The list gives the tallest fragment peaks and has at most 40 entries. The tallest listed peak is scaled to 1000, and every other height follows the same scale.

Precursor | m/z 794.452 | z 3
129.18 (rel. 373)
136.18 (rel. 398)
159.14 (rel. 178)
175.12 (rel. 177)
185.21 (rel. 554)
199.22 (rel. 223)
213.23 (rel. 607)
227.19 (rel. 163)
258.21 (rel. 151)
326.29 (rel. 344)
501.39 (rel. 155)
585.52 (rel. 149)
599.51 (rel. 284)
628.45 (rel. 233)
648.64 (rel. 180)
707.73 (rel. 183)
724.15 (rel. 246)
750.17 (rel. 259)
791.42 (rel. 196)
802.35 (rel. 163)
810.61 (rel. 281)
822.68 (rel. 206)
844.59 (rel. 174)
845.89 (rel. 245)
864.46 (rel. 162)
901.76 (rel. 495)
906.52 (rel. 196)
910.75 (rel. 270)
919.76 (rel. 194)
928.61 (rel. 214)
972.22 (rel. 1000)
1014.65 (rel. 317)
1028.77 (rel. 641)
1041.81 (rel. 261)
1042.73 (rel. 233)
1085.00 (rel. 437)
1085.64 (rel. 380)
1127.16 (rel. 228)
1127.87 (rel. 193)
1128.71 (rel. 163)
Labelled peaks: y4 501.39, y7 844.59, y8 901.76, y9 1014.65, y10 1127.87, y15++ 864.46, y16++ 928.61, y17++ 972.22, y17+++ 648.64, y18++ 1028.77, y19++ 1085.00, y19+++ 724.15, b2 213.23, b3 326.29, y1-H2O 129.18, y2-NH3 258.21, y16-H2O++ 919.76, a2 185.21, imm. Y 136.18, y10 isotope 1128.71
Likeliest peptide: VLLLSQDYGKHLLGVEDLLQK
Conf.: 99%
Modifications: none
Explained intensity: 61%
Backbone bonds with an ion: 10 of 20
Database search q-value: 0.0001

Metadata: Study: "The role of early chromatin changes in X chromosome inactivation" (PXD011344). Source species: Mus musculus. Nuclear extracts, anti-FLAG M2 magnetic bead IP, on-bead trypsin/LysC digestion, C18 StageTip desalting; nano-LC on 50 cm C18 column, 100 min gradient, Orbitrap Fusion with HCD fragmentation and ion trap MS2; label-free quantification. Sample details: strain: TX1072 female embryonic stem cell line or derived clone; material: embryonic stem cell nuclear extract; extract: anti-FLAG immunoprecipitation, on-bead digest. The sample was digested using trypsin. How were the spectra acquired? On Orbitrap Fusion, using HCD. Expect fragment mass errors of up to 0.5 m/z.